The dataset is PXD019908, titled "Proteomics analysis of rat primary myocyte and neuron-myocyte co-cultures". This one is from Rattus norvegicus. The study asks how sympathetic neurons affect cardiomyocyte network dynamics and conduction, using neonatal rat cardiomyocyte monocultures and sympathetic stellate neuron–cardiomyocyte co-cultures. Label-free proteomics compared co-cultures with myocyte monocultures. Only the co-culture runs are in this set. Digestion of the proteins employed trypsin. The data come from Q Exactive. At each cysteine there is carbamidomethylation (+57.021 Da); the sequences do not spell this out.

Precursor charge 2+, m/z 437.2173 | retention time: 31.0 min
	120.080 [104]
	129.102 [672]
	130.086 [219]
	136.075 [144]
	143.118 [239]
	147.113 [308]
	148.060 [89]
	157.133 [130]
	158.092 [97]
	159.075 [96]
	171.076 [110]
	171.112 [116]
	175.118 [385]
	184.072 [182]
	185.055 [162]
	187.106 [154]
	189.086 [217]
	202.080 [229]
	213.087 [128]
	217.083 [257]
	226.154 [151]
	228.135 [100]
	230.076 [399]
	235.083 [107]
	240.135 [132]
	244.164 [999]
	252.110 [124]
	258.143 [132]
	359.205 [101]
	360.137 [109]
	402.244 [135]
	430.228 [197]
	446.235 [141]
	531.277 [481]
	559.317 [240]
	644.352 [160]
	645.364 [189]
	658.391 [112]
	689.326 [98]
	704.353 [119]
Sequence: NDITGEPK (99%)
Modifications: none
Chemical formula: C36H60N10O15
Precursor error: -4.5 ppm
Matched intensity: 46%
Bonds covered: 5 of 7
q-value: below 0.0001
Measured neutral mass: 872.420 Da
Fragment ions: 147.113: y1+, 244.164: y2+, 430.228: y4+, 531.277: y5+, 644.352: y6+, 230.076: b2+, 129.102: y1-H2O+, 130.086: y1-NH3+, 226.154: y2-H2O+, 202.080: a2+